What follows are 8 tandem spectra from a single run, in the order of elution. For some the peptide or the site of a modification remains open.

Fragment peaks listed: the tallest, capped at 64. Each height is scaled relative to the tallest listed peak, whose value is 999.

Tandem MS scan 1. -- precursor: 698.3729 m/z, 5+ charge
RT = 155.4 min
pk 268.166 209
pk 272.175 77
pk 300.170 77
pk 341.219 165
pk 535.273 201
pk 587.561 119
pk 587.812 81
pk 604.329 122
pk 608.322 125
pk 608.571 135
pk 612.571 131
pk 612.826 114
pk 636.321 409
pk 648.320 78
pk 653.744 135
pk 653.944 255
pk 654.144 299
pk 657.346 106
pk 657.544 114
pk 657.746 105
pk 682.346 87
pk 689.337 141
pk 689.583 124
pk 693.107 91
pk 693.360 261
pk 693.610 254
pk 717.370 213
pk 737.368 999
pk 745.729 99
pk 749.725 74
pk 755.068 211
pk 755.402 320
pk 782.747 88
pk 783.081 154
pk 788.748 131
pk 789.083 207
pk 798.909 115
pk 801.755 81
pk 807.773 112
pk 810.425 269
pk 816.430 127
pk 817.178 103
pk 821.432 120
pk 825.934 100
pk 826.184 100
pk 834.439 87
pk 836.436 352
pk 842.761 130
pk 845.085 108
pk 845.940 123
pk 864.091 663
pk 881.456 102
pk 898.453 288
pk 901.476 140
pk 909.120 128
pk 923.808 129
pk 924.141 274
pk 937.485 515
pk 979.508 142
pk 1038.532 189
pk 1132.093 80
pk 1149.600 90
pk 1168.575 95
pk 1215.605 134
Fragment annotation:
535.27,y5
636.32,y6
737.37,y7
836.44,y8
937.49,y9
1038.53,y10
268.17,PAV internal
Putative peptide: AIPAVIEDTEKEKDQIKPDVNLTTVTTSEATK as its M+3 isotope
Conf.: possible, 60%

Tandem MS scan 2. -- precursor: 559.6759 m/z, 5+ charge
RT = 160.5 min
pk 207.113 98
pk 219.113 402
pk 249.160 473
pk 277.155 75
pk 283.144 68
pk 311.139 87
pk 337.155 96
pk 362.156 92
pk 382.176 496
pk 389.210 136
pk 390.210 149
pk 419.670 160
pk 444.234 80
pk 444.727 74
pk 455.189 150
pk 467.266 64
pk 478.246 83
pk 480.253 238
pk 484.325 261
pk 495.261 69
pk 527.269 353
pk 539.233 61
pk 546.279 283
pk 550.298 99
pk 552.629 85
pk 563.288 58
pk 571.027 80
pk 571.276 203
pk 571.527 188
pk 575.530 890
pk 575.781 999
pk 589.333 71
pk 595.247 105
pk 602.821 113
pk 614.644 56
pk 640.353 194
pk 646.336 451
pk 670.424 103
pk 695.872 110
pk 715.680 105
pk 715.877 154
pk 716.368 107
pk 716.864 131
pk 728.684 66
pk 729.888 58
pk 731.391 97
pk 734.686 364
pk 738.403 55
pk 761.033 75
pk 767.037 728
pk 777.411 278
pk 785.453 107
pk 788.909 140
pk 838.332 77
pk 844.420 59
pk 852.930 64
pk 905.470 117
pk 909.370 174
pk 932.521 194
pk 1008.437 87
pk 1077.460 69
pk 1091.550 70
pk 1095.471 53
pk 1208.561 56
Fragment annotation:
390.21,y3
527.27,y4
640.35,y5
777.41,y6
389.21,y6++
905.47,y7
1091.55,y8
546.28,y8++
602.82,y9++
646.34,y10++
695.87,y11++
731.39,y12++
788.91,y13++
852.93,y14++
614.64,y15+++
715.68,y18+++
734.69,y19+++
767.04,y20+++
219.11,b2
382.18,b3
495.26,b4
444.23,y7-H2O++
444.73,y7-NH3++
844.42,y14-NH3++
467.27,a4
249.16,YI-CO internal
277.16,YI internal
283.14,FY-CO internal
311.14,FY internal
595.25,PGSSEH internal
Putative peptide: AFYIPGSSEHQDAVSLWQHIHSQR as its M+1 isotope
Conf.: confident, 99%

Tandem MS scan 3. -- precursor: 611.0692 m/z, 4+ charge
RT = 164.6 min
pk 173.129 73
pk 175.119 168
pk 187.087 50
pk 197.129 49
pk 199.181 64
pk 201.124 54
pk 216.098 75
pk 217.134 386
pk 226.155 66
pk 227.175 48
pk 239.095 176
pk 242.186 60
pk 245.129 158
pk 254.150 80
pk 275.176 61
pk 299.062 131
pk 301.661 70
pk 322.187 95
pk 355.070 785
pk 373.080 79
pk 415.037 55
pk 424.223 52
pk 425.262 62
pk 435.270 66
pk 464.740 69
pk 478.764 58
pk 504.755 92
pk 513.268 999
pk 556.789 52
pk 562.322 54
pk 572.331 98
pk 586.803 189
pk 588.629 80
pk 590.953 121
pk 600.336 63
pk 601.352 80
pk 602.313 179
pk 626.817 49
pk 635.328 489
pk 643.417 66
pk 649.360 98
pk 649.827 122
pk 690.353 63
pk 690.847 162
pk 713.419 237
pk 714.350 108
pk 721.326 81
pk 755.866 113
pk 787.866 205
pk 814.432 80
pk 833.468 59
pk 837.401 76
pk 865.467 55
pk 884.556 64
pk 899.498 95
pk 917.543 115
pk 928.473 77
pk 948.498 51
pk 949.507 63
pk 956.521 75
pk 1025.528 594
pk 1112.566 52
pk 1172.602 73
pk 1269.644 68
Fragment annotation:
175.12,y1
322.19,y2
435.27,y3
572.33,y4
814.43,y6
928.47,y7
464.74,y7++
1025.53,y8
513.27,y8++
1172.60,y9
586.80,y9++
1269.64,y10
635.33,y10++
242.19,b2
713.42,b7
899.50,b8
956.52,b9
478.76,b9++
504.76,y8-NH3++
626.82,y10-NH3++
690.85,y11-NH3++
216.10,SQ internal
217.13,PF-CO internal
245.13,PF internal
Putative peptide: IKLDSGVWGSQPFPNNQHLFR as its M+1 isotope
Conf.: confident, 99%

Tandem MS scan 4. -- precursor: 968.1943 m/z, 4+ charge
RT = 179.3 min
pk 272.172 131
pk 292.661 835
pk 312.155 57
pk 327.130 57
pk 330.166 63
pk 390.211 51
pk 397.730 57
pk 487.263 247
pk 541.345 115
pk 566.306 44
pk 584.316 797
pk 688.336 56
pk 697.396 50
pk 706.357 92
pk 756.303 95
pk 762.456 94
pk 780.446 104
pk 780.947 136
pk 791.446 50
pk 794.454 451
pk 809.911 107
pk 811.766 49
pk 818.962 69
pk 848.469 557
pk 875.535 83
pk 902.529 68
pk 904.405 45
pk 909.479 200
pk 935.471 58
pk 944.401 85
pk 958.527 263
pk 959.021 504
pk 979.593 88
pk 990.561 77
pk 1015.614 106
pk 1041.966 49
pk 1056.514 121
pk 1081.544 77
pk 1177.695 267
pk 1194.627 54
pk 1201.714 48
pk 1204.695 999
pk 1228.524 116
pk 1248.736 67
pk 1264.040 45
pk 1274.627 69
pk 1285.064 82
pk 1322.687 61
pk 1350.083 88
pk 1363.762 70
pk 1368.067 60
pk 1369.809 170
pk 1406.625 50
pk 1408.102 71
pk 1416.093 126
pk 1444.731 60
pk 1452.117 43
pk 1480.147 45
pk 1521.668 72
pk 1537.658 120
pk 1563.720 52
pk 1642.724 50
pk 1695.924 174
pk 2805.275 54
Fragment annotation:
390.21,y4
487.26,y5
584.32,y6
292.66,y6++
697.40,y7
794.45,y8
397.73,y8++
909.48,y9
1056.51,y10
1350.08,b23++
1406.63,b24++
1480.15,b25++
1537.66,b26++
1642.72,b28++
566.31,y6-H2O
706.36,b8-H2O
Putative peptide: TAAPPSAQC[Nethylmaleimide]HAEKEELDFQFDEELM[Oxidation]DPLPPGTGR as its M+2 isotope
Conf.: possible, 60%

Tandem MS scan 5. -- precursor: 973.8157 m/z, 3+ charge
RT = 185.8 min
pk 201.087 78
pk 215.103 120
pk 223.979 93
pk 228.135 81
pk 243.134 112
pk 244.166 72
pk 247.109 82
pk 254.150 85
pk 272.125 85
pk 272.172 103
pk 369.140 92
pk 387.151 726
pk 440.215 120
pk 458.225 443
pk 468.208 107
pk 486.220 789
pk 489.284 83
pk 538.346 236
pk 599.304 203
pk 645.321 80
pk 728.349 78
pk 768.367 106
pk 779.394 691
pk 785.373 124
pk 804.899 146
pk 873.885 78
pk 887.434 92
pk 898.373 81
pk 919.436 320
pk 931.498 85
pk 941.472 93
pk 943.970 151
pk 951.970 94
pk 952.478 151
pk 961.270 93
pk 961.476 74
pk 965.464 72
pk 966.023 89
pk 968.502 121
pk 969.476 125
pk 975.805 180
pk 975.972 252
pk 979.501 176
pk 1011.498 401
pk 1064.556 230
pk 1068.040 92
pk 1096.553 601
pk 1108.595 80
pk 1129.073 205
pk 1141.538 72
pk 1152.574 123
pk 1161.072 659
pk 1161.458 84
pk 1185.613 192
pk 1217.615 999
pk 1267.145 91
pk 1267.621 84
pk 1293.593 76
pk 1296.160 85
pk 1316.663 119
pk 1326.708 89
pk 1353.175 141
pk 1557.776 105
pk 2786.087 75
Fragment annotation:
538.35,y4
645.32,y11++
804.90,y13++
919.44,y16++
975.97,y17++
1011.50,y18++
1068.04,y19++
1096.55,y20++
1161.07,y21++
1217.62,y22++
1267.15,y23++
1353.18,y25++
215.10,b2
387.15,b4
486.22,b5
599.30,b6
728.35,b7
785.37,b8
887.43,y16-CH4SO++
979.50,y18-CH4SO++
1129.07,y21-CH4SO++
1185.61,y22-CH4SO++
369.14,b4-H2O
468.21,b5-H2O
1064.56,b11-H2O
458.23,a5
952.48,precursor-CH4SO+++
228.14,IGG internal
243.13,IE internal
272.13,DGV internal
Putative peptide: [Acetyl]-ATDGVIEGIAIGGDRYPGSTFM[Oxidation]DHILR
Conf.: unlikely, 25%
Other contenders: [Acetyl]-ATDGVIEGIAIGGDRYP[Oxidation]GSTFMDHILR, unlikely, 10%
The peaks do not settle the modification site.

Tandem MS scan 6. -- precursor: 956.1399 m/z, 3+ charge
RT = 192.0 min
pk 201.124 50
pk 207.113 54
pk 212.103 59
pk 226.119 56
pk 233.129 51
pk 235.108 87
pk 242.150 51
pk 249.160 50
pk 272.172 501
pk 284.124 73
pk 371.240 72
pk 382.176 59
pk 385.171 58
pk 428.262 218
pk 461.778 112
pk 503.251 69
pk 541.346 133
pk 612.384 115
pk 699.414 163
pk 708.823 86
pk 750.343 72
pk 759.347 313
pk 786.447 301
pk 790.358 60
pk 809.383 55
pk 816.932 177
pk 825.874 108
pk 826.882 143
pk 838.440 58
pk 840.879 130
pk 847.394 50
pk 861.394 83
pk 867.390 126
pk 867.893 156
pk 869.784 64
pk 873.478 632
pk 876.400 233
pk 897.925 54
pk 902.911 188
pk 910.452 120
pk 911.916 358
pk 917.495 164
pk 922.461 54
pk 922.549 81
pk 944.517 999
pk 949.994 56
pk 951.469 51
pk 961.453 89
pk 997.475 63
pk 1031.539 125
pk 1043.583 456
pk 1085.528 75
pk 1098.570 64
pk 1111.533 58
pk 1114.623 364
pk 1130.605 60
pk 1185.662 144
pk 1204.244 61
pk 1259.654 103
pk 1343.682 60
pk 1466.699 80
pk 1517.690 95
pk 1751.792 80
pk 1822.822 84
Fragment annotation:
272.17,y2
371.24,y3
428.26,y4
541.35,y5
612.38,y6
699.41,y7
786.45,y8
873.48,y9
944.52,y10
1043.58,y11
1114.62,y12
1185.66,y13
385.17,b4
1111.53,b11
1517.69,b15
759.35,b15++
840.88,b16++
1751.79,b17
876.40,b17++
1822.82,b18
911.92,b18++
961.45,b19++
922.46,b9-NH3
750.34,b15-H2O++
867.39,b17-H2O++
902.91,b18-H2O++
242.15,a3
207.11,SF-CO internal
235.11,SF internal
284.12,PAD internal
867.89,b17-H2O++ iso1
Putative peptide: TPADGLLRDGDGSFDYAAVASSSALGVPR as its M+1 isotope
Conf.: confident, 99%

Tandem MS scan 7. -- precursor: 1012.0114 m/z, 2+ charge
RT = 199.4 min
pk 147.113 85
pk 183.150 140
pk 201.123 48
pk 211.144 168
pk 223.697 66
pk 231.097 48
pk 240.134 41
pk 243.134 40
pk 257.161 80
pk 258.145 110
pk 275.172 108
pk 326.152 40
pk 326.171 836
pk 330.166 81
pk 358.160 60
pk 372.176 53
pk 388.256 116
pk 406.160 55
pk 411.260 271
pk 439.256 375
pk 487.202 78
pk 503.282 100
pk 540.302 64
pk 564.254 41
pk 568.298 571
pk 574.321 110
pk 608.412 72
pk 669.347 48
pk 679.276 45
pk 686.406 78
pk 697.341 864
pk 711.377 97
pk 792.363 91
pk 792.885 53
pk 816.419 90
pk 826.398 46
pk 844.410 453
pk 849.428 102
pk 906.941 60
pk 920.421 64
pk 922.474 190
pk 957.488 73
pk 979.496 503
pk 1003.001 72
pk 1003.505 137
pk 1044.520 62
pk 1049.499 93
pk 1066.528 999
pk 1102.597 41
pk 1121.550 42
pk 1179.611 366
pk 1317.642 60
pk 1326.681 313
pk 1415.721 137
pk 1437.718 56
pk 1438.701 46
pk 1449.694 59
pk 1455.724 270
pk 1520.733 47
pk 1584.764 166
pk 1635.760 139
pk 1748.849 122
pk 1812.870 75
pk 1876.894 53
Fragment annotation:
147.11,y1
275.17,y2
388.26,y3
503.28,y4
574.32,y5
711.38,y6
922.47,y8
979.50,y9
1066.53,y10
1179.61,y11
1326.68,y12
1455.72,y13
1584.76,y14
792.89,y14++
849.43,y15++
1812.87,y16
906.94,y16++
211.14,b2
326.17,b3
439.26,b4
568.30,b5
697.34,b6
844.41,b7
957.49,b8
1044.52,b9
1449.69,b13
1520.73,b14
1635.76,b15
1748.85,b16
1876.89,b17
257.16,y2-H2O
258.15,y2-NH3
1049.50,y10-NH3
1437.72,y13-H2O
1438.70,y13-NH3
826.40,b7-H2O
183.15,a2
411.26,a4
540.30,a5
669.35,a6
816.42,a7
1003.00,precursor-H2O++
1003.51,precursor-NH3++
201.12,IS internal
243.13,LE internal
358.16,DLE internal
372.18,LEE internal
406.16,EEF internal
487.20,DLEE internal
Putative peptide: [Delta:H(2)C(2)]-LADLEEFISGPNHADIQK
Conf.: probable, 90%

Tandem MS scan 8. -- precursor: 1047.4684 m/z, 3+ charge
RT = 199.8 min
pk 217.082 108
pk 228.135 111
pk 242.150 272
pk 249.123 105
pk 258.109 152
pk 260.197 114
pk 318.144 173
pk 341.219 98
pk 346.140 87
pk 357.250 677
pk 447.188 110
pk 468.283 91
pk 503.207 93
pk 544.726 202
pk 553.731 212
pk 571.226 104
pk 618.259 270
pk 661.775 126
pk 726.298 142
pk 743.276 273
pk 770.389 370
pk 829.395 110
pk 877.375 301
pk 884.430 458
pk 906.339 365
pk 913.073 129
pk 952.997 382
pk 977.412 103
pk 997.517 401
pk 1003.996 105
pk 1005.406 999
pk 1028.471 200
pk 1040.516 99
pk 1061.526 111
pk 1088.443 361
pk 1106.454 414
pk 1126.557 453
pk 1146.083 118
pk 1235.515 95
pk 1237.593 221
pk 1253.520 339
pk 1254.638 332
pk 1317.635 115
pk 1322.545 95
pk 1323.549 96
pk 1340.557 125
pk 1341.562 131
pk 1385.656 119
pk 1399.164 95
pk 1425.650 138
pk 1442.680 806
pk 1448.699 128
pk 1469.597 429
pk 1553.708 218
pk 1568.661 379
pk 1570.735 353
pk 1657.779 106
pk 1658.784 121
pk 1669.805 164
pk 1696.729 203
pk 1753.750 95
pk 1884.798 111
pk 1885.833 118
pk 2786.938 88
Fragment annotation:
260.20,y2
357.25,y3
770.39,y6
884.43,y7
997.52,y8
1126.56,y9
1385.66,y11
1442.68,y12
1570.74,y13
1669.81,y14
571.23,b5
743.28,b7
906.34,b8
1005.41,b9
503.21,b9++
1106.45,b10
553.73,b10++
1253.52,b11
1340.56,b12
1469.60,b13
1568.66,b14
1696.73,b15
1753.75,b16
877.38,b16++
1884.80,b17
468.28,y4-NH3
1237.59,y10-NH3
1425.65,y12-NH3
1553.71,y13-NH3
1088.44,b10-H2O
544.73,b10-H2O++
1235.52,b11-H2O
618.26,b11-H2O++
1322.55,b12-H2O
661.78,b12-H2O++
726.30,b13-H2O++
977.41,a9
217.08,SE internal
228.14,VQ internal
249.12,TF internal
258.11,QE internal
1323.55,b12-H2O iso1
1341.56,b12 iso1
Putative peptide: HGFNDGDYVTFSEVQGMQELNGC[Nethylmaleimide]QPLK as its M+2 isotope
Conf.: confident, 99%

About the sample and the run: Taxon: Drosophila melanogaster. The sample: strain: S2R+; material: cells; genotype: control knockdown (lacZ dsRNA). Digestion enzyme: trypsin. Tandem mass spectra were obtained on Q Exactive Plus by means of HCD fragmentation.